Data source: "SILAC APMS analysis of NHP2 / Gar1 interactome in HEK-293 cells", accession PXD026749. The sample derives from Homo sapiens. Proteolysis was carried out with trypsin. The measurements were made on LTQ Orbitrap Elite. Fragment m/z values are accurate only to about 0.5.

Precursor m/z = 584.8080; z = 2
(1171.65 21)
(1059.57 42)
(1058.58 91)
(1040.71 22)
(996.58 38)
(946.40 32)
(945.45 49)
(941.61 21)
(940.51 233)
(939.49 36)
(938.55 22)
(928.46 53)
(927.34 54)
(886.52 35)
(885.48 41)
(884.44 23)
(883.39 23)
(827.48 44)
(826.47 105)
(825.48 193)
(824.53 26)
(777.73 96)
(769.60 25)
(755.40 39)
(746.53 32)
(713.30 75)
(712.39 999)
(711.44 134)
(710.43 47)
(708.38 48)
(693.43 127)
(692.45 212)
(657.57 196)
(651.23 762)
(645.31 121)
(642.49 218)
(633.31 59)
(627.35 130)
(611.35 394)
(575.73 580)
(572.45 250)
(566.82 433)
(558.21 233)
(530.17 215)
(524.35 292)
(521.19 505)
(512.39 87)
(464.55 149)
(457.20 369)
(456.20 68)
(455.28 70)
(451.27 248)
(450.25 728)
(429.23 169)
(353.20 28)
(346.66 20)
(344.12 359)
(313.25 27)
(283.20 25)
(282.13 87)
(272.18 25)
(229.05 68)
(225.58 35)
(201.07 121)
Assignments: 524.35: y(4), 611.35: y(5), 712.39: y(6), 825.48: y(7), 940.51: y(8), 229.05: b(2), 344.12: b(3), 457.20: b(4), 558.21: b(5), 645.31: b(6), 627.35: b(6)-H2O, 201.07: a(2), 429.23: a(4), 575.73: precursor-H2O^2, 713.30: y(6)+i, 826.47: y(7)+i, 941.61: y(8)+i
Hits:
- DLDITSPELR(+10.01), 0.99
Modified residues: a heavy SILAC label on R10 | Calculated mass: 1167.6011 Da | Share of listed intensity explained: 44% | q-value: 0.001 | Protein's organism: Homo sapiens | Precursor neutral mass: 1167.601 Da